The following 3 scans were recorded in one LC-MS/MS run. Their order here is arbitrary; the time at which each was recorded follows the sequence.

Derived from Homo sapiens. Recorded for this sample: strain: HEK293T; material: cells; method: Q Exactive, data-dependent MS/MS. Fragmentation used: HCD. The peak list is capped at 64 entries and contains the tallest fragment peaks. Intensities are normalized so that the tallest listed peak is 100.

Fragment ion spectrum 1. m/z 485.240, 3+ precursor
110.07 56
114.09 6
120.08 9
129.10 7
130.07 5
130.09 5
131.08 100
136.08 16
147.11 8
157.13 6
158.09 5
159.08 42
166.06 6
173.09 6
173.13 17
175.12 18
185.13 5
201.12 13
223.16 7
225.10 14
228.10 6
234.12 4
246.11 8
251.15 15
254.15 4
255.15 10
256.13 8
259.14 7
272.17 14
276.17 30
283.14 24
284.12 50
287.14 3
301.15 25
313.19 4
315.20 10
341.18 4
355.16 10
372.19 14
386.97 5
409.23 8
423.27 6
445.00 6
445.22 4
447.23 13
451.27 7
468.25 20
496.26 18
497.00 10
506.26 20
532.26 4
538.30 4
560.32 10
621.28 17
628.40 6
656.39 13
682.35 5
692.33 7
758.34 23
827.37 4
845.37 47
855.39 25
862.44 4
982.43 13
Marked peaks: y1 (175.12); y2 (276.17); y4 (506.26); y5 (621.28); y6 (758.34); y7 (845.37); y8 (982.43); b2 (159.08); b3 (246.11); y1-NH3 (158.09); y2-NH3 (259.14); y7-H2O (827.37); b3-H2O (228.10); b4-H2O (341.18); a2 (131.08); SL-CO internal (173.13); SL internal (201.12); LH-CO internal (223.16); HS internal (225.10); LH internal (251.15); SLLH internal (451.27); immonium H (110.07)
What it could be:
#1 SASLLHSHDTETR: 99%
Eluted at 63.9 min

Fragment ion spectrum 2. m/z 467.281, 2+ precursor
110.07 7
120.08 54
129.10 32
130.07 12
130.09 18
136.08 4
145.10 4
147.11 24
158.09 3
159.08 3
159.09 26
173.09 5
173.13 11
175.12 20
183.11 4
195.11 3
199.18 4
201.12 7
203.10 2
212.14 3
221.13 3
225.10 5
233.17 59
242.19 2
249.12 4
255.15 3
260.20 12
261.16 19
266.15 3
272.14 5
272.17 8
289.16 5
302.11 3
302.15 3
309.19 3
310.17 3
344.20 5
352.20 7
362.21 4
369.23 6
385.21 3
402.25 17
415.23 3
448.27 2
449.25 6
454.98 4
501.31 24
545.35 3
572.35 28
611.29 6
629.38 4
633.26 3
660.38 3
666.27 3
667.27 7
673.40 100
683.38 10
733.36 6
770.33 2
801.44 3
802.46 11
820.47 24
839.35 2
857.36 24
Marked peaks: y1 (175.12); y2 (289.16); y3 (402.25); y4 (501.31); y5 (572.35); y6 (673.40); y7 (820.47); b2 (261.16); b3 (362.21); y1-NH3 (158.09); y2-NH3 (272.14); y7-H2O (802.46); b3-H2O (344.20); b4-H2O (415.23); a2 (233.17); TA-CO internal (145.10); TA internal (173.09); FT-CO internal (221.13); FT internal (249.12); immonium F (120.08)
What it could be:
#1 IFTAVLNR: 99%
Eluted at 116.9 min

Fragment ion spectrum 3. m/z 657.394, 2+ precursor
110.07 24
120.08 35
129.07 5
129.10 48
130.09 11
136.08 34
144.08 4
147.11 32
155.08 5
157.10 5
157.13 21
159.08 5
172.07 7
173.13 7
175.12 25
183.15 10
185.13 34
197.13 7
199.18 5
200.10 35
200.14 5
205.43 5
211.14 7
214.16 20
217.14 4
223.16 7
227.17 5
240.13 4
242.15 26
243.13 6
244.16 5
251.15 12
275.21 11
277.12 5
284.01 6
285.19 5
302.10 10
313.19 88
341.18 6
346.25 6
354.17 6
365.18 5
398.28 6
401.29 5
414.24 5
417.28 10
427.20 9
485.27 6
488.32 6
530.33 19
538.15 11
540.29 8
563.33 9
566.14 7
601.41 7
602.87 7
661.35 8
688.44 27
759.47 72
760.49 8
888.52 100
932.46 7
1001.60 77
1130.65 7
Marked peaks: y1 (147.11); y2 (275.21); y3 (346.25); y4 (417.28); y5 (488.32); y6 (601.41); y7 (688.44); y8 (759.47); y9 (888.52); y10 (1001.60); b2 (185.13); b3 (313.19); y1-H2O (129.10); y1-NH3 (130.09); a2 (157.13); a3 (285.19); AS internal (159.08); AQ internal (200.10); AK internal (200.14); QL-CO internal (214.16); QL internal (242.15); LE internal (243.13)
What it could be:
#1 IAQLEASLAAAKK: 99%
Eluted at 170.3 min